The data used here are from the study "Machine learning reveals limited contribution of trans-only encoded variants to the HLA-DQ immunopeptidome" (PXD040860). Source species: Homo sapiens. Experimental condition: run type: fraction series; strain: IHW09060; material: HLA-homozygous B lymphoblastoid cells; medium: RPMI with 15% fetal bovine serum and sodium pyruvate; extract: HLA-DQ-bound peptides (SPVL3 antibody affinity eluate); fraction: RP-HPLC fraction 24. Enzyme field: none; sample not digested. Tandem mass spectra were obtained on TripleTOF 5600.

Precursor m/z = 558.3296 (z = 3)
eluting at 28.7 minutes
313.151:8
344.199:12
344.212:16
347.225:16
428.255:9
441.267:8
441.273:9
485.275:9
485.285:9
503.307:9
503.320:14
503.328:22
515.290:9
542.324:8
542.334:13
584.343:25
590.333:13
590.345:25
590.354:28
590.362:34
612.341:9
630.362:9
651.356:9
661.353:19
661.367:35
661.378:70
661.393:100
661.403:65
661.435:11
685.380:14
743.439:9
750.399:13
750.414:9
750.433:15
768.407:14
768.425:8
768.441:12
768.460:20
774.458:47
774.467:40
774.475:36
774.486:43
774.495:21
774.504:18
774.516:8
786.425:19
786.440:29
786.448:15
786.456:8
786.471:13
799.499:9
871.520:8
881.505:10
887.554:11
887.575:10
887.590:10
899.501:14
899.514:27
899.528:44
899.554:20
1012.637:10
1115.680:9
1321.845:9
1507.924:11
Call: GVKEAVTTLIASGVSIK
Match probability: 99%
Modified residues: none | Molecular formula: C74H133N19O24 | Precursor error: -6.0 ppm | Explained intensity: 31% | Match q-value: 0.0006 | Organism: Homo sapiens | Order not fixed by the main ion series: G1-A5, G13-V14, S15-K17
Assignments: 347.225: y3 | 428.255: internal VKEA | 441.267: b9-H2O^2 | 485.275: b5 | 503.320: y5 | 542.324: b11^2 | 584.343: b6 | 590.354: y6 | 661.393: y7 | 685.380: b7 | 750.433: y15-NH3^2 | 768.425: b8-H2O | 774.475: y8 | 786.440: b8 | 799.499: y16-H2O^2 | 871.520: a9 | 881.505: b9-H2O | 887.554: y9 | 899.514: b9